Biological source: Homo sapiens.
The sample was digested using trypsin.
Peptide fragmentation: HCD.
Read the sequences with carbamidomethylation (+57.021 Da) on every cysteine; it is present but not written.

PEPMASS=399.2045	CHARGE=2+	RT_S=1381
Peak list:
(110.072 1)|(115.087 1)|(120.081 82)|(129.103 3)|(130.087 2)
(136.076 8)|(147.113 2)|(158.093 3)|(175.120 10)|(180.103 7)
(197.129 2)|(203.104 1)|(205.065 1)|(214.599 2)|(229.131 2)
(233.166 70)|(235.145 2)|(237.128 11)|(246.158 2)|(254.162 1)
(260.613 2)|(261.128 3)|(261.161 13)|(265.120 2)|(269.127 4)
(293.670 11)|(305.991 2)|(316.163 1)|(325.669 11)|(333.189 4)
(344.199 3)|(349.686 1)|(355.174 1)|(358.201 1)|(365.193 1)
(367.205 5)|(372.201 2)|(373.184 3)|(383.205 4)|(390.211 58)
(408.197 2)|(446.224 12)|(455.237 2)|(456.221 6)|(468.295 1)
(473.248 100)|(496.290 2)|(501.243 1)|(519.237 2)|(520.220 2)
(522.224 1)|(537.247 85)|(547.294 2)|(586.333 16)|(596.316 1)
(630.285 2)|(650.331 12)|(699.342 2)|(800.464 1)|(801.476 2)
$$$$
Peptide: FLM(+15.99)GSAR (99%)
PTMs: oxidation on M3
Precursor mass error: +5.4 ppm
Cleavages seen: 6 of 6
Protein match: Transmembrane and coiled-coil domain-containing protein 3 (TMCO3, Q6UWJ1)
Protein positions: 398-404
Species: Homo sapiens
Measured neutral mass: 796.394 Da
Fragment annotation: 175.120: y1, 246.158: y2, 333.189: y3, 390.211: y4, 537.247: y5, 269.127: y5++, 650.331: y6, 325.669: y6++, 261.161: b2, 408.197: b3, 158.093: y1-NH3, 229.131: y2-NH3, 316.163: y3-NH3, 372.201: y4-H2O, 373.184: y4-NH3, 473.248: y5-CH4SO, 519.237: y5-H2O, 520.220: y5-NH3, 237.128: y5-CH4SO++, 260.613: y5-NH3++, 586.333: y6-CH4SO, 293.670: y6-CH4SO++, 344.199: b3-CH4SO, 233.166: a2, 367.205: precursor-CH4SO++, 205.065: M(+15.99)G internal, 261.128: LM(+15.99) internal, 120.081: imm F